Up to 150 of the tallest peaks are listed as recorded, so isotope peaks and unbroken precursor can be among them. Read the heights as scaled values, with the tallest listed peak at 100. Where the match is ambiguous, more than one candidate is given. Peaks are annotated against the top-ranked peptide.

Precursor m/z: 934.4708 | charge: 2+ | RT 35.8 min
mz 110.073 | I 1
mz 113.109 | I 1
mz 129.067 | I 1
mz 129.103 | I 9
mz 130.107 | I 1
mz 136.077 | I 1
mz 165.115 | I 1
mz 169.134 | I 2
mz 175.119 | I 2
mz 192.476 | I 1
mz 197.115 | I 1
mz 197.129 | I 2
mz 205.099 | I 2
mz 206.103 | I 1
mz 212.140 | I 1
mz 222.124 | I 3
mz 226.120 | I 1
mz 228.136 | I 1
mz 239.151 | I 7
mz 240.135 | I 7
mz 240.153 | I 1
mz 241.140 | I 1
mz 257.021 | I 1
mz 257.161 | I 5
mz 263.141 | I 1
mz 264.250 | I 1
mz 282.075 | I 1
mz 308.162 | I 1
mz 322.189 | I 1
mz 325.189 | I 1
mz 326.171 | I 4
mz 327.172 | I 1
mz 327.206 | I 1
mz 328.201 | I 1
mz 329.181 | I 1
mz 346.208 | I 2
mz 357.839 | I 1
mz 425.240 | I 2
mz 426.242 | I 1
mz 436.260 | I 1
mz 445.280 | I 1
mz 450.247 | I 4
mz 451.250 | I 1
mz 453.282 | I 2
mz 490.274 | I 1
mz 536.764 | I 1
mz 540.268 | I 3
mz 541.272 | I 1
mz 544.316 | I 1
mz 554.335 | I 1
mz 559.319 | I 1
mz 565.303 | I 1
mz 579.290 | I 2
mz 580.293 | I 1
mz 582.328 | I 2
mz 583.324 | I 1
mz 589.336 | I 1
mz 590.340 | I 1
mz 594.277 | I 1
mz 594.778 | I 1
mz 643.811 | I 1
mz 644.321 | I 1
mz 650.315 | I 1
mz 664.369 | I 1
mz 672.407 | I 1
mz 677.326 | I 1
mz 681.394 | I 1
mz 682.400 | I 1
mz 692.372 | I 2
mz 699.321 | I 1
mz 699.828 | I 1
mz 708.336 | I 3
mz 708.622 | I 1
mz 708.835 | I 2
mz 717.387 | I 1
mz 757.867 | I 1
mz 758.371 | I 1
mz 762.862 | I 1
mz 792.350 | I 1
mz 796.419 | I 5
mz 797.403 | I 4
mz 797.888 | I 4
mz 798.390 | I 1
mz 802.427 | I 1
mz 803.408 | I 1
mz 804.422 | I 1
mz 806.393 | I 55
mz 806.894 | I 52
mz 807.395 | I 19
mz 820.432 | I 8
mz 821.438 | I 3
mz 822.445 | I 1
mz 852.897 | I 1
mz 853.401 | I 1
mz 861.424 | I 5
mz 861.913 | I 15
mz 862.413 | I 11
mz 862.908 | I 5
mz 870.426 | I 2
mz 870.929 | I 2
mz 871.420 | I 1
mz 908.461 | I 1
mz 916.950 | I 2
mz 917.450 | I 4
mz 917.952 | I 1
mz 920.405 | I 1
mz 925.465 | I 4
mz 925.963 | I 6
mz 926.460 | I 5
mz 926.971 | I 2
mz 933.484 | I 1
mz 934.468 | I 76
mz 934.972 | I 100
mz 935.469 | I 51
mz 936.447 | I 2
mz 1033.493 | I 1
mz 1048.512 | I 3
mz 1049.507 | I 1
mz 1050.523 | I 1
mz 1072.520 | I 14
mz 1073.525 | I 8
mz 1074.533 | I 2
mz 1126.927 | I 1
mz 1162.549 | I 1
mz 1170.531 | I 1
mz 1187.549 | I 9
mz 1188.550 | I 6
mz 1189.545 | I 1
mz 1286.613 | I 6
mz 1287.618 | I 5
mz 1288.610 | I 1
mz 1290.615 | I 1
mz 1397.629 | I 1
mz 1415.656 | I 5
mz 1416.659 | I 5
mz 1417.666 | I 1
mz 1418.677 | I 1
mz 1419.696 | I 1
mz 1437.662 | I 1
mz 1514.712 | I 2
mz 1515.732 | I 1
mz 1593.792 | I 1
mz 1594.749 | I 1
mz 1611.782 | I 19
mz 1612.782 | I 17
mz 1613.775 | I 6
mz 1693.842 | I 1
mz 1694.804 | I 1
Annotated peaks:
175.12,y_1
322.19,y_2
450.25,y_3
579.29,y_4
692.37,y_5
820.43,y_6
1072.52,y_8
536.76,y_8^2+
1187.55,y_9
594.28,y_9^2+
1286.61,y_10
643.81,y_10^2+
1415.66,y_11
708.34,y_11^2+
1514.71,y_12
757.87,y_12^2+
1611.78,y_13
806.39,y_13^2+
870.43,y_14^2+
257.16,b_2
453.28,b_4
582.33,b_5
681.39,b_6
796.42,b_7
1048.51,b_9
802.43,y_6-H2O
803.41,y_6-NH3
917.45,y_7-H2O
1170.53,y_9-NH3
699.32,y_11-H2O^2+
1594.75,y_13-NH3
797.89,y_13-NH3^2+
861.42,y_14-H2O^2+
861.91,y_14-NH3^2+
239.15,b_2-H2O
240.14,b_2-NH3
436.26,b_4-NH3
565.30,b_5-NH3
664.37,b_6-NH3
554.34,a_5
925.47,p-H2O^2+
925.96,p-NH3^2+
934.47,p^2+
169.13,internal PV-CO
197.13,internal PV
226.12,internal QP
308.16,internal PVE-H2O
325.19,internal QPV
326.17,internal PVE
425.24,internal PVEV
540.27,internal PVEVD
677.33,internal PVEVDH
110.07,Imm-H
240.15,b_2-H2O 13C
241.14,b_2-NH3 13C
327.17,internal PVE 13C
426.24,internal PVEV 13C
451.25,y_3 13C
541.27,internal PVEVD 13C
580.29,y_4 13C
594.78,y_9^2+ 13C
682.40,b_6 13C
708.84,y_11^2+ 13C
758.37,y_12^2+ 13C
798.39,y_13-NH3^2+ 13C
806.89,y_13^2+ 13C
807.40,y_13^2+ 13C2
821.44,y_6 13C
822.45,y_6 13C2
862.41,y_14-NH3^2+ 13C
862.91,y_14-NH3^2+ 13C2
870.93,y_14^2+ 13C
926.46,p-NH3^2+ 13C
934.97,p^2+ 13C
935.47,p^2+ 13C2
1049.51,b_9 13C
1073.53,y_8 13C
1074.53,y_8 13C2
1188.55,y_9 13C
1189.55,y_9 13C2
1287.62,y_10 13C
1288.61,y_10 13C2
1416.66,y_11 13C
1417.67,y_11 13C2
1418.68,y_11 13C3
1612.78,y_13 13C
1613.78,y_13 13C2
Best candidate: KQPVEVDHDQLEQFR (99%)
Formula: C81H126N24O27
Precursor mass error: +2.5 ppm
Taxon: Homo sapiens

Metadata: The material is from Homo sapiens. Digestion: trypsin. Acquired with HCD fragmentation.